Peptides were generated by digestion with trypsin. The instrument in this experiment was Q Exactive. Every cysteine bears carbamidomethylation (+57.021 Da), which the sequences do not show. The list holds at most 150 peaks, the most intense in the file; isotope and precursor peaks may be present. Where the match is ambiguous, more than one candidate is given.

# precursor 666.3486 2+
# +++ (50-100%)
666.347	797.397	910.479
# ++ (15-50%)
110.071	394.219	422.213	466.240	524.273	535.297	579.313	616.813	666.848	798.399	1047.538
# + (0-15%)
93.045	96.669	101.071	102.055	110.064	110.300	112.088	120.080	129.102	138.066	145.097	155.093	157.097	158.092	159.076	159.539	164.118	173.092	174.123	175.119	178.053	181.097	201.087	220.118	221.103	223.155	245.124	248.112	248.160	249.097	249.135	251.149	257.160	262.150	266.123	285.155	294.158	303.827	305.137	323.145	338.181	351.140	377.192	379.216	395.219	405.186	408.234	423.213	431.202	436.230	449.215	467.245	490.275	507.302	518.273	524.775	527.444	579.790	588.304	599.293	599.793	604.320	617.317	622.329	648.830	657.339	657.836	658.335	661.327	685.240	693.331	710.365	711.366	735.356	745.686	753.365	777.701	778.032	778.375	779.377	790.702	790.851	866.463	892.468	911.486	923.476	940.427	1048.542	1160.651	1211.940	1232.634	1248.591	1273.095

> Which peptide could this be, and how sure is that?
VGQHISMIGFSR
Estimated probability: 99%

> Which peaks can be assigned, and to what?
mz,ion
797.397,y7
666.347,p²⁺
910.479,y8
524.273,y9²⁺
110.071,immonium H
422.213,b4
394.219,a4
666.848,p²⁺+i
1047.538,y9
798.399,y7+i
466.240,y4
535.297,b5
616.813,y11²⁺
911.486,y8+i
507.302,a5
223.155,internal HI-CO
101.071,immonium Q
251.149,internal HI
710.365,y6
657.836,p-NH3²⁺
524.775,y9²⁺+i
323.145,internal GQH
579.790,y10-NH3²⁺
175.119,y1
617.317,y11²⁺+i
1048.542,y9+i
285.155,b3
436.230,internal GQHI
622.329,b6
657.339,p-H2O²⁺
753.365,b7
377.192,b7²⁺
245.124,y2-NH3
658.335,p-NH3²⁺+i
157.097,b2
866.463,b8
892.468,y8-H2O
588.304,y10²⁺
120.080,immonium F
449.215,y4-NH3
693.331,y6-NH3
262.150,y2
423.213,b4+i
158.092,y1-NH3
604.320,b6-H2O
518.273,b5-NH3
257.160,a3
129.102,a2
735.356,b7-H2O
923.476,b9
405.186,b4-NH3
467.245,y4+i
711.366,y6+i
395.219,a4+i
266.123,internal QH
338.181,internal HIS
112.088,immonium R-NH3

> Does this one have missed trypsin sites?
No missed cleavages.

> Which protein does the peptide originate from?
Pyruvate dehydrogenase E1 component subunit beta (C3747_20g79, A0A2V2XA32, Trypanosoma cruzi), residues 222 to 233; the same sequence is also encoded elsewhere (other genes: 2).